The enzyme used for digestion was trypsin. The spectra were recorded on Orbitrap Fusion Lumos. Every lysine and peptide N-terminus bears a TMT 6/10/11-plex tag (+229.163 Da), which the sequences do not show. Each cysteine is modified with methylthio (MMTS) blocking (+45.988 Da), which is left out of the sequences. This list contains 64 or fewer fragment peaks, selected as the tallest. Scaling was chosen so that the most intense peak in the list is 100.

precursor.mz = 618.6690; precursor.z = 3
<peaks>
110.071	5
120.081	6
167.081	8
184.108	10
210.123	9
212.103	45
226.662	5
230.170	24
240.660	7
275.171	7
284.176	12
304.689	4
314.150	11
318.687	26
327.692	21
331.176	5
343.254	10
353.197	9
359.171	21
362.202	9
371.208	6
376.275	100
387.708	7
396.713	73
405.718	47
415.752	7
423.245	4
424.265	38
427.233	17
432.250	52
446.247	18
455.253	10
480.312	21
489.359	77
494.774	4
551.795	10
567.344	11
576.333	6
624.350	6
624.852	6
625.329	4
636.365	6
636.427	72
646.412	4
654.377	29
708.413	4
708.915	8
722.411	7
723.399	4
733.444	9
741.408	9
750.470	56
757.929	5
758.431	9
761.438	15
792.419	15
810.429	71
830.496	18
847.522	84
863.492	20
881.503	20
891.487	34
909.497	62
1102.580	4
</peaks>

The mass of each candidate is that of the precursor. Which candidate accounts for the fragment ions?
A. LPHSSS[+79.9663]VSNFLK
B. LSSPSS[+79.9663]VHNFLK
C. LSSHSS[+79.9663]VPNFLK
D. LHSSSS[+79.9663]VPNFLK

D
Matching the b and y ions to the spectrum gives 5 for A, 5 for B, 11 for C and 15 for D.

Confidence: 0.95
Other contenders: LHSSS[+79.9663]SVPNFLK (0.05)
Peak annotations, assuming the first: 376.275 (y1); 489.359 (y2); 636.427 (y3); 750.470 (y4); 847.522 (y5); 424.265 (y5^2+); 343.254 (b1); 480.312 (b2); 240.660 (b2^2+); 567.344 (b3); 284.176 (b3^2+); 654.377 (b4); 327.692 (b4^2+); 741.408 (b5); 371.208 (b5^2+); 733.444 (y4-NH3); 830.496 (y5-NH3); 415.752 (y5-NH3^2+); 275.171 (b3-H2O^2+); 636.365 (b4-H2O); 318.687 (b4-H2O^2+); 723.399 (b5-H2O); 362.202 (b5-H2O^2+); 810.429 (b6-H3PO4); 405.718 (b6-H3PO4^2+); 909.497 (b7-H3PO4); 455.253 (b7-H3PO4^2+); 184.108 (internal PN-CO); 212.103 (internal PN); 359.171 (internal PNF); 110.071 (imm H); 120.081 (imm F); 230.170 (cleaved tag)